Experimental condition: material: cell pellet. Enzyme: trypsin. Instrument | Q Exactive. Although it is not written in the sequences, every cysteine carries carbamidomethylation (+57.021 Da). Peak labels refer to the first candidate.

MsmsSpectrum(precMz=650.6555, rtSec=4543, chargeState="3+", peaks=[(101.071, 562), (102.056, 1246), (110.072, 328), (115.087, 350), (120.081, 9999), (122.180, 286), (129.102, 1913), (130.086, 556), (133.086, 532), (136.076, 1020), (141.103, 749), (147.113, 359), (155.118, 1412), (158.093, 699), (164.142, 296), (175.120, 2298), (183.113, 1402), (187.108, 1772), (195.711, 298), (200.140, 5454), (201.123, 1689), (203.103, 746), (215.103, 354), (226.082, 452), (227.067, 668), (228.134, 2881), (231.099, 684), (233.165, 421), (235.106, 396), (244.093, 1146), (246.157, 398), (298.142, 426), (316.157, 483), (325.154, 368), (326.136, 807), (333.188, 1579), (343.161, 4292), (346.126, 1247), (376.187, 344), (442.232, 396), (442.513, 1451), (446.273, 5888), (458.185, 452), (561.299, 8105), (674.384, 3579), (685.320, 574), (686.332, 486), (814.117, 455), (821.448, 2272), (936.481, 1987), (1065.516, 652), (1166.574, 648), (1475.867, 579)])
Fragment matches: imm. F = 120.081, y5 = 561.299, y4 = 446.273, a2 = 200.140, b3 = 343.161, y6 = 674.384, b2 = 228.134, y1 = 175.120, y7 = 821.448, y8 = 936.481, internal DV-28 = 187.108, internal VT = 201.123, y3 = 333.188, internal VT-18 = 183.113, internal TED = 346.126, imm. E = 102.056, internal QD = 244.093, b3-17 = 326.136, internal TE-28 = 203.103, y1-17 = 158.093, internal TE = 231.099, y9 = 1065.516, y10 = 1166.574, b6 = 685.320, imm. Q = 101.071, y3-17 = 316.157, y2 = 246.157, b4 = 442.232, b3-18 = 325.154, internal DV = 215.103, internal DFI = 376.187
ID: NIDVQDVTEDFIDISAR
Match confidence: 99%
Could also be: n/a
Chemical formula: C83H132N22O32; Calculated monoisotopic mass: 1948.9378 Da; Backbone bonds with an ion: 14 of 16; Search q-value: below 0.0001; Measured neutral mass: 1948.945 Da